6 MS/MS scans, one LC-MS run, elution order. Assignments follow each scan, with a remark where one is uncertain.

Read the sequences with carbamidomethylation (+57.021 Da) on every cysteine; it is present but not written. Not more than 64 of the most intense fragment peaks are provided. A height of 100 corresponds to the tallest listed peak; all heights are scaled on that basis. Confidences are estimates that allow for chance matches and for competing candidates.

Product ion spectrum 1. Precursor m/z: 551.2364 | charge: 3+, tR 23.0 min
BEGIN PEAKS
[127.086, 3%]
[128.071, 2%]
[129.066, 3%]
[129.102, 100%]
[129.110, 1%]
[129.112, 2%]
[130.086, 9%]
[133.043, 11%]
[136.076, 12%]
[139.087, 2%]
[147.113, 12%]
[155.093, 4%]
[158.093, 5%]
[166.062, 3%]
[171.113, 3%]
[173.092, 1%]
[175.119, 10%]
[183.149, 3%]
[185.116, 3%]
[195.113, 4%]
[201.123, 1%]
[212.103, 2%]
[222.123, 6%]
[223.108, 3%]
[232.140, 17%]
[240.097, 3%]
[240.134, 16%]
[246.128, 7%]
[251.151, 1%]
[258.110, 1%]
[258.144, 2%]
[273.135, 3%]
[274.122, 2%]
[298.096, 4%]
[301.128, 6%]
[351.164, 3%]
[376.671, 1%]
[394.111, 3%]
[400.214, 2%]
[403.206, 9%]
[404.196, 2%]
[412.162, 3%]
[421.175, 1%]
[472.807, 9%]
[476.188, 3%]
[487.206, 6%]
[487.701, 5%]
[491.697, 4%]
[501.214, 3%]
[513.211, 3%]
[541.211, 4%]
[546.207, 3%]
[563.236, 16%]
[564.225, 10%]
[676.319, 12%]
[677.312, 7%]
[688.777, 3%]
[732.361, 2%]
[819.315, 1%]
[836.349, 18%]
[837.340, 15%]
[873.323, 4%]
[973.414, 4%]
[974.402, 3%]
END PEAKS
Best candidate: EKQEYHCICGN[Deamidated]GR [fairly confident]
Mods: deamidation on N11
Cleavages seen: 8 of 12
Measured neutral mass: 1650.687 Da
Order taken from the database: E1-K2, Q3-Y5, G10-N11
Labelled peaks:
BEGIN PEAKS
[127.086, 3%] none
[128.071, 2%] none
[129.066, 3%] none
[129.102, 100%] none
[129.110, 1%] none
[129.112, 2%] none
[130.086, 9%] none
[133.043, 11%] immonium C(cam)
[136.076, 12%] immonium Y
[139.087, 2%] none
[147.113, 12%] none
[155.093, 4%] none
[158.093, 5%] y1-NH3
[166.062, 3%] none
[171.113, 3%] none
[173.092, 1%] none
[175.119, 10%] y1
[183.149, 3%] none
[185.116, 3%] none
[195.113, 4%] none
[201.123, 1%] none
[212.103, 2%] none
[222.123, 6%] none
[223.108, 3%] none
[232.140, 17%] y2
[240.097, 3%] none
[240.134, 16%] b2-H2O
[246.128, 7%] none
[251.151, 1%] none
[258.110, 1%] none
[258.144, 2%] b2
[273.135, 3%] none
[274.122, 2%] none
[298.096, 4%] none
[301.128, 6%] none
[351.164, 3%] none
[376.671, 1%] none
[394.111, 3%] none
[400.214, 2%] none
[403.206, 9%] none
[404.196, 2%] y4
[412.162, 3%] none
[421.175, 1%] int QEY
[472.807, 9%] none
[476.188, 3%] none
[487.206, 6%] none
[487.701, 5%] y8++
[491.697, 4%] none
[501.214, 3%] none
[513.211, 3%] none
[541.211, 4%] none
[546.207, 3%] none
[563.236, 16%] none
[564.225, 10%] y5
[676.319, 12%] none
[677.312, 7%] y6
[688.777, 3%] y11-H2O++
[732.361, 2%] none
[819.315, 1%] none
[836.349, 18%] none
[837.340, 15%] y7
[873.323, 4%] none
[973.414, 4%] none
[974.402, 3%] y8
END PEAKS

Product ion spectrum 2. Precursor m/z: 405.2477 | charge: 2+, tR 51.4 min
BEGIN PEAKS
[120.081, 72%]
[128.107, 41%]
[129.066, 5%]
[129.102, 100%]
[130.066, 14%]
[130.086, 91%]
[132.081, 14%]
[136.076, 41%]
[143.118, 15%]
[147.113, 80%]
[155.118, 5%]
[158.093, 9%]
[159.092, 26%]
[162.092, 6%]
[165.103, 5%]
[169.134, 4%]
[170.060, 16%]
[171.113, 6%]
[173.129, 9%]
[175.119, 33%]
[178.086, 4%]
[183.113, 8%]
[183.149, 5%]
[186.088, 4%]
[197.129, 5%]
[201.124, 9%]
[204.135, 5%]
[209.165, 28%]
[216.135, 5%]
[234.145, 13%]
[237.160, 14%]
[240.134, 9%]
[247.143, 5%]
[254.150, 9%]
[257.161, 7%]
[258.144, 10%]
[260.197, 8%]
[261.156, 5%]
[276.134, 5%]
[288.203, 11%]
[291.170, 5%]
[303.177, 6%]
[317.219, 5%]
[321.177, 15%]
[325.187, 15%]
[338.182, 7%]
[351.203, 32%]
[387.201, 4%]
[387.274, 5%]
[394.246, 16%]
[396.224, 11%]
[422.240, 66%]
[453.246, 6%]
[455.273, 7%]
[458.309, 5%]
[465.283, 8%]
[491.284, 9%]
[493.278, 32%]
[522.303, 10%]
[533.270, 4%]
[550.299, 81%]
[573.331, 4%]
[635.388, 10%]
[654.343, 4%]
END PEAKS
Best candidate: no peptide assigned
Measured neutral mass: 808.481 Da

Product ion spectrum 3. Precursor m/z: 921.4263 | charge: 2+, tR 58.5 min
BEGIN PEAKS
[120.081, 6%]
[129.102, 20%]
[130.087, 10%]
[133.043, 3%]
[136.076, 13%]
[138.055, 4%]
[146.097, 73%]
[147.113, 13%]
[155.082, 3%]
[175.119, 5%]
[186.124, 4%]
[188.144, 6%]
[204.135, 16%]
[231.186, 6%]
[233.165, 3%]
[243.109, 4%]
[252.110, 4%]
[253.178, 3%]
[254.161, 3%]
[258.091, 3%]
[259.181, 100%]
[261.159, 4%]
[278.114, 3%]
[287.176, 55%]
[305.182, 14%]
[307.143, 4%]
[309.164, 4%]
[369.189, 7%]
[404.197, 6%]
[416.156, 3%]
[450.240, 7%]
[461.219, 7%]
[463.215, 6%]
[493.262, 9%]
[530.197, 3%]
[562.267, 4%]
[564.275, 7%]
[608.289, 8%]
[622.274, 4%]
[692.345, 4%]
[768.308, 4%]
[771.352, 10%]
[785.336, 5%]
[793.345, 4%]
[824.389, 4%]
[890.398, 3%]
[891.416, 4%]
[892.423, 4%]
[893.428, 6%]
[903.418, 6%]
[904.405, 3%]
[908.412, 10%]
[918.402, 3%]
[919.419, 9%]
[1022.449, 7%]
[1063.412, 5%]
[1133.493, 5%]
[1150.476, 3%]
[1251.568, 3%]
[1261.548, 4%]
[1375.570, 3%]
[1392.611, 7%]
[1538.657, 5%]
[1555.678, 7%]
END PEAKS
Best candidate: [Delta:H(2)C(2)]-IFYNQQNHYDSTTGK [fairly confident]
Mods: an acetaldehyde adduct on the N-terminus
Cleavages seen: 11 of 14
Measured neutral mass: 1840.838 Da
Order taken from the database: I1-F2, N4-Q5, S11-T12
Labelled peaks:
BEGIN PEAKS
[120.081, 6%] immonium F
[129.102, 20%] y1-H2O
[130.087, 10%] y1-NH3
[133.043, 3%] none
[136.076, 13%] immonium Y
[138.055, 4%] none
[146.097, 73%] none
[147.113, 13%] y1
[155.082, 3%] none
[175.119, 5%] none
[186.124, 4%] y2-H2O
[188.144, 6%] none
[204.135, 16%] y2
[231.186, 6%] none
[233.165, 3%] none
[243.109, 4%] int NQ
[252.110, 4%] int NH
[253.178, 3%] none
[254.161, 3%] none
[258.091, 3%] none
[259.181, 100%] a2
[261.159, 4%] none
[278.114, 3%] int YN
[287.176, 55%] b2
[305.182, 14%] y3
[307.143, 4%] none
[309.164, 4%] none
[369.189, 7%] none
[404.197, 6%] none
[416.156, 3%] int HYD
[450.240, 7%] b3
[461.219, 7%] none
[463.215, 6%] none
[493.262, 9%] y5
[530.197, 3%] int NHYD
[562.267, 4%] none
[564.275, 7%] none
[608.289, 8%] y6
[622.274, 4%] none
[692.345, 4%] b5
[768.308, 4%] none
[771.352, 10%] y7
[785.336, 5%] none
[793.345, 4%] none
[824.389, 4%] none
[890.398, 3%] y8-H2O
[891.416, 4%] none
[892.423, 4%] none
[893.428, 6%] none
[903.418, 6%] none
[904.405, 3%] none
[908.412, 10%] y8
[918.402, 3%] none
[919.419, 9%] none
[1022.449, 7%] y9
[1063.412, 5%] none
[1133.493, 5%] y10-NH3
[1150.476, 3%] none
[1251.568, 3%] none
[1261.548, 4%] y11-NH3
[1375.570, 3%] none
[1392.611, 7%] y12
[1538.657, 5%] y13-NH3
[1555.678, 7%] y13
END PEAKS

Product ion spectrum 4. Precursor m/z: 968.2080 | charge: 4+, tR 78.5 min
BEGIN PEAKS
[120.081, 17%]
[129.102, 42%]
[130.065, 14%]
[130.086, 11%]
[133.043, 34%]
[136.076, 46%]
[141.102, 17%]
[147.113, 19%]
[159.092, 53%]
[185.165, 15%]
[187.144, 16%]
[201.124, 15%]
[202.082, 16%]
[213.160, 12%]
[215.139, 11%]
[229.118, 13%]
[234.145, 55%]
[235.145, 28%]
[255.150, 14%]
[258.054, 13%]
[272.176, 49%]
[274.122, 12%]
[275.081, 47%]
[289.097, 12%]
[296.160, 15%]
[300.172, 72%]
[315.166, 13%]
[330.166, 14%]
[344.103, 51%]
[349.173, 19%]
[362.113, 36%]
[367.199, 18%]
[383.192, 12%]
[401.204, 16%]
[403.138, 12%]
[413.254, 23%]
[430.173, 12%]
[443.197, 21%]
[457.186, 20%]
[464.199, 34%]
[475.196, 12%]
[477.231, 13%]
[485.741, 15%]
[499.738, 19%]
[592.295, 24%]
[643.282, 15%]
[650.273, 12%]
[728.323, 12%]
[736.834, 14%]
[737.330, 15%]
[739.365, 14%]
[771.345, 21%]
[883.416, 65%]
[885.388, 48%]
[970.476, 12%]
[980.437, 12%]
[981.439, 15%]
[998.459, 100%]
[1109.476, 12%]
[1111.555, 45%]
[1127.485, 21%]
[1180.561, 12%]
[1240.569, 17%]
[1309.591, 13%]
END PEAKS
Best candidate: YVEHNQNLICNSLLWLVENCQLEN[Deamidated]GSFKDDSK with an M+2 precursor [fairly confident]
Mods: deamidation on N24
Cleavages seen: 15 of 31
Measured neutral mass: 3868.803 Da (M+2 peak)
Order taken from the database: Y1-N5, C10-S12, L13-Q21, E23-N24, G25-S26
Labelled peaks:
BEGIN PEAKS
[120.081, 17%] immonium F
[129.102, 42%] y1-H2O
[130.065, 14%] none
[130.086, 11%] y1-NH3
[133.043, 34%] immonium C(cam)
[136.076, 46%] immonium Y
[141.102, 17%] none
[147.113, 19%] y1
[159.092, 53%] immonium W
[185.165, 15%] int LV-CO
[187.144, 16%] none
[201.124, 15%] int SL
[202.082, 16%] int NS
[213.160, 12%] int LV
[215.139, 11%] none
[229.118, 13%] int VE
[234.145, 55%] y2
[235.145, 28%] a2
[255.150, 14%] none
[258.054, 13%] none
[272.176, 49%] int LW-CO
[274.122, 12%] int IC
[275.081, 47%] int CN
[289.097, 12%] int CQ
[296.160, 15%] none
[300.172, 72%] int LW
[315.166, 13%] int NSL
[330.166, 14%] none
[344.103, 51%] int CNS-H2O
[349.173, 19%] y3
[362.113, 36%] int CNS
[367.199, 18%] none
[383.192, 12%] none
[401.204, 16%] none
[403.138, 12%] int NCQ
[413.254, 23%] int LLW
[430.173, 12%] none
[443.197, 21%] b7++
[457.186, 20%] none
[464.199, 34%] y4
[475.196, 12%] int ICNS
[477.231, 13%] none
[485.741, 15%] none
[499.738, 19%] b8++
[592.295, 24%] y5
[643.282, 15%] b5
[650.273, 12%] none
[728.323, 12%] b12-NH3++
[736.834, 14%] b12++
[737.330, 15%] b12++ M+1
[739.365, 14%] y6
[771.345, 21%] b6
[883.416, 65%] y8
[885.388, 48%] b7
[970.476, 12%] none
[980.437, 12%] y9-H2O
[981.439, 15%] b8-NH3
[998.459, 100%] none
[1109.476, 12%] y10-H2O
[1111.555, 45%] b9
[1127.485, 21%] y10
[1180.561, 12%] none
[1240.569, 17%] y11
[1309.591, 13%] none
END PEAKS

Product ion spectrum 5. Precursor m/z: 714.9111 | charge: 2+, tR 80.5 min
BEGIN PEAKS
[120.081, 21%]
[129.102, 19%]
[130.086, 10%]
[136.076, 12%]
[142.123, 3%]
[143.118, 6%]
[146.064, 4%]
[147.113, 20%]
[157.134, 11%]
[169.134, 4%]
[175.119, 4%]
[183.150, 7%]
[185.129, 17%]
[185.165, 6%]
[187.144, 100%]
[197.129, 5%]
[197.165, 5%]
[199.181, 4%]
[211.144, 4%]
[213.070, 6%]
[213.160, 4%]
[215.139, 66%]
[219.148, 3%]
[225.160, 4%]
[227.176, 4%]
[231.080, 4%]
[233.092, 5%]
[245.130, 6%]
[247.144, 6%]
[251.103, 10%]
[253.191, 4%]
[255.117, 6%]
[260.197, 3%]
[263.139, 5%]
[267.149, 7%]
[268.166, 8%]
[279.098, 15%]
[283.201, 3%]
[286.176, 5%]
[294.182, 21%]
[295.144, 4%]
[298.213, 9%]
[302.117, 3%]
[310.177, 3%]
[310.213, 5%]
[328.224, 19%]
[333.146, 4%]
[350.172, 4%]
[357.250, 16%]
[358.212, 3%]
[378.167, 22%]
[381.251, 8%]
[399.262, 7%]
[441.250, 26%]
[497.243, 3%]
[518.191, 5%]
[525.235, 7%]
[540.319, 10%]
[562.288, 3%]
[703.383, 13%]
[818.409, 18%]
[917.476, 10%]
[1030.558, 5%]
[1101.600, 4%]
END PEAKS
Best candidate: TLLALVN[Deamidated]YVFFK [confident]
Mods: deamidation on N7
Cleavages seen: 10 of 11
Measured neutral mass: 1427.808 Da
Order taken from the database: T1-L2
Labelled peaks:
BEGIN PEAKS
[120.081, 21%] immonium F
[129.102, 19%] y1-H2O
[130.086, 10%] y1-NH3
[136.076, 12%] immonium Y
[142.123, 3%] none
[143.118, 6%] none
[146.064, 4%] none
[147.113, 20%] y1
[157.134, 11%] int LA-CO
[169.134, 4%] none
[175.119, 4%] none
[183.150, 7%] none
[185.129, 17%] int LA
[185.165, 6%] int LV-CO
[187.144, 100%] a2
[197.129, 5%] b2-H2O
[197.165, 5%] none
[199.181, 4%] int LL-CO
[211.144, 4%] none
[213.070, 6%] none
[213.160, 4%] int LV
[215.139, 66%] b2
[219.148, 3%] int VF-CO
[225.160, 4%] none
[227.176, 4%] int LL
[231.080, 4%] none
[233.092, 5%] none
[245.130, 6%] none
[247.144, 6%] int VF
[251.103, 10%] int N[Deamidated]Y-CO
[253.191, 4%] none
[255.117, 6%] none
[260.197, 3%] none
[263.139, 5%] int YV
[267.149, 7%] int FF-CO
[268.166, 8%] none
[279.098, 15%] int N[Deamidated]Y
[283.201, 3%] none
[286.176, 5%] none
[294.182, 21%] y2
[295.144, 4%] int FF
[298.213, 9%] int LLA
[302.117, 3%] none
[310.177, 3%] none
[310.213, 5%] b3-H2O
[328.224, 19%] b3
[333.146, 4%] none
[350.172, 4%] none
[357.250, 16%] none
[358.212, 3%] none
[378.167, 22%] int VN[Deamidated]Y
[381.251, 8%] b4-H2O
[399.262, 7%] b4
[441.250, 26%] y3
[497.243, 3%] none
[518.191, 5%] none
[525.235, 7%] int N[Deamidated]YVF
[540.319, 10%] y4
[562.288, 3%] none
[703.383, 13%] y5
[818.409, 18%] y6
[917.476, 10%] y7
[1030.558, 5%] y8
[1101.600, 4%] y9
END PEAKS

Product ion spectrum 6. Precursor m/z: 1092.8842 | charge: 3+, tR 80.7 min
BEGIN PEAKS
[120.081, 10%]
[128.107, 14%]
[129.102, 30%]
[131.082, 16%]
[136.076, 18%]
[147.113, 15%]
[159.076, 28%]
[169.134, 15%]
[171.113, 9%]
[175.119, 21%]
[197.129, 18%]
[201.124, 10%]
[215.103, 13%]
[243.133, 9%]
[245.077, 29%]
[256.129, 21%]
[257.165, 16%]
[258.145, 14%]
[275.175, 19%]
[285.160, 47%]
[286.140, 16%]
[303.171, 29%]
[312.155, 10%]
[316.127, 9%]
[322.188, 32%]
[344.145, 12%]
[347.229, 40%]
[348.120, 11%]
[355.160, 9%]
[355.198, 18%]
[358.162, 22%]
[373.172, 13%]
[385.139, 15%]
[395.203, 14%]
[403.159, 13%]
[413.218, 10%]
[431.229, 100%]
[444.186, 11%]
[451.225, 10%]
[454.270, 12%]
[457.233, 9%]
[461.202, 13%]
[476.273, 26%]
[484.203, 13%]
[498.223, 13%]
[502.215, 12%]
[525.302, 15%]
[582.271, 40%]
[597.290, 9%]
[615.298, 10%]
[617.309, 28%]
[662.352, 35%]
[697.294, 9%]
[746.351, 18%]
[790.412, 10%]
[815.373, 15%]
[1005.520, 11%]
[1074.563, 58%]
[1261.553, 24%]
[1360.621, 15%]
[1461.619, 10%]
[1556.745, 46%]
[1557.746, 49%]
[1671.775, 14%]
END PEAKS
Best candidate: SAVDELVGIDYSLLKDPVVSNSYLDMEFR with an M+2 precursor [confident]
Mods: none
Cleavages seen: 13 of 28
Measured neutral mass: 3275.631 Da (M+2 peak)
Order taken from the database: S1-A2, V7-K15, P17-V18, S20-L24, M26-E27
Labelled peaks:
BEGIN PEAKS
[120.081, 10%] immonium F
[128.107, 14%] none
[129.102, 30%] none
[131.082, 16%] a2
[136.076, 18%] immonium Y
[147.113, 15%] none
[159.076, 28%] b2
[169.134, 15%] none
[171.113, 9%] none
[175.119, 21%] y1
[197.129, 18%] none
[201.124, 10%] none
[215.103, 13%] none
[243.133, 9%] none
[245.077, 29%] none
[256.129, 21%] none
[257.165, 16%] none
[258.145, 14%] b3
[275.175, 19%] none
[285.160, 47%] none
[286.140, 16%] int AVD
[303.171, 29%] none
[312.155, 10%] int DPV
[316.127, 9%] none
[322.188, 32%] y2
[344.145, 12%] int VDE
[347.229, 40%] none
[348.120, 11%] none
[355.160, 9%] b4-H2O
[355.198, 18%] none
[358.162, 22%] int DEL
[373.172, 13%] b4
[385.139, 15%] none
[395.203, 14%] none
[403.159, 13%] none
[413.218, 10%] none
[431.229, 100%] none
[444.186, 11%] none
[451.225, 10%] none
[454.270, 12%] int LKDP
[457.233, 9%] int VDEL
[461.202, 13%] none
[476.273, 26%] none
[484.203, 13%] b5-H2O
[498.223, 13%] none
[502.215, 12%] b5
[525.302, 15%] none
[582.271, 40%] y4
[597.290, 9%] b6-H2O
[615.298, 10%] b6
[617.309, 28%] none
[662.352, 35%] none
[697.294, 9%] y5
[746.351, 18%] none
[790.412, 10%] none
[815.373, 15%] none
[1005.520, 11%] none
[1074.563, 58%] none
[1261.553, 24%] y10
[1360.621, 15%] y11
[1461.619, 10%] none
[1556.745, 46%] y13
[1557.746, 49%] y13 M+1
[1671.775, 14%] y14
END PEAKS

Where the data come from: Enzymatic digestion was performed using trypsin. Measured on Q Exactive (HCD).